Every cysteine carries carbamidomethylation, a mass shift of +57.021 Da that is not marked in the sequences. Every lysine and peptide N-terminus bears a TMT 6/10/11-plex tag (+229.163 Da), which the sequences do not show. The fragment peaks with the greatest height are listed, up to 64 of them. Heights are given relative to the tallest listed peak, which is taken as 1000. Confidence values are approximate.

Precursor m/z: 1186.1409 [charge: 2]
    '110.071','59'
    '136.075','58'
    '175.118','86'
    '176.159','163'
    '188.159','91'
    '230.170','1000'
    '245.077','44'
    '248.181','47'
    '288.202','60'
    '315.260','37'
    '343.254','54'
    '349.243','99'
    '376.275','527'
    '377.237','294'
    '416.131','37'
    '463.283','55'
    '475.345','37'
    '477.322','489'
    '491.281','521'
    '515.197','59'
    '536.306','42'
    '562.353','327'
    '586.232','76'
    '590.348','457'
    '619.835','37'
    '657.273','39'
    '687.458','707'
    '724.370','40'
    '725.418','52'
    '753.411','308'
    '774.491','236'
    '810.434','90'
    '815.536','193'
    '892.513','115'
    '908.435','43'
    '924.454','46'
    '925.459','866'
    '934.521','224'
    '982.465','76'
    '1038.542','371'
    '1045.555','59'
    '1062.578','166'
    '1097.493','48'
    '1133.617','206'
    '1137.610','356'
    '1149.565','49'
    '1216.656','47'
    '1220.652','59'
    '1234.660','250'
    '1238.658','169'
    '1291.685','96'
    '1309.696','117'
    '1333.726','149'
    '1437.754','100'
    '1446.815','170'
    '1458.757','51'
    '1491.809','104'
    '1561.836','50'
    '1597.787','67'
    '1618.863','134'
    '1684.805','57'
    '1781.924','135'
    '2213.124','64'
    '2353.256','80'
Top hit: FNVYGDIVTAQCSPITK, 0.99
Mods: only the fixed ones
Calculated mass: 2370.2659 Da
Backbone bonds with an ion: 15 of 16
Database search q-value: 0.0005
Protein: FAS1 domain-containing protein (NEMVEDRAFT_v1g170371, A7SGF7)
Position in protein: 72-88
Measured neutral mass: 2370.267 Da
What each peak is: y_1+ +K = 376.275, y_2+ +T = 477.322, y_4+ +PI = 687.458, y_5+ +S = 774.491, y_6+ +C = 934.521, y_7+ +Q = 1062.578, y_8+ +A = 1133.617, y_9+ +T = 1234.660, y_10+ +V = 1333.726, y_11+ +I = 1446.815, y_12+ +D = 1561.836, y_13+ +G = 1618.863, y_14+ +Y = 1781.924, b_1+ +F = 377.237, b_2+ +N = 491.281, b_3+ +V = 590.348, b_4+ +Y = 753.411, b_5+ +G = 810.434, b_6+ +D = 925.459, b_7+ +I = 1038.542, b_8+ +V = 1137.610, b_9+ +T = 1238.658, b_10+ +A = 1309.696, b_11+ +Q = 1437.754, b_12+ +C = 1597.787, b_13+ +S = 1684.805, y_7-NH3+ = 1045.555, y_9-H2O+ = 1216.656, b_6-NH3+ = 908.435, b_9-H2O+ = 1220.652, b_10-H2O+ = 1291.685, a_1+ = 349.243, a_2+ = 463.283, a_3+ = 562.353, a_4+ = 725.418, Imm-Y = 136.075, whole tag = 230.170

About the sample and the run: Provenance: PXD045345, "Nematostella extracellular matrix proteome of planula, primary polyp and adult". Organism: Nematostella vectensis. Conditions of this sample: material: decellularized mesoglea (extracellular matrix). Digestion of the proteins employed trypsin. The peptides were measured on Q Exactive.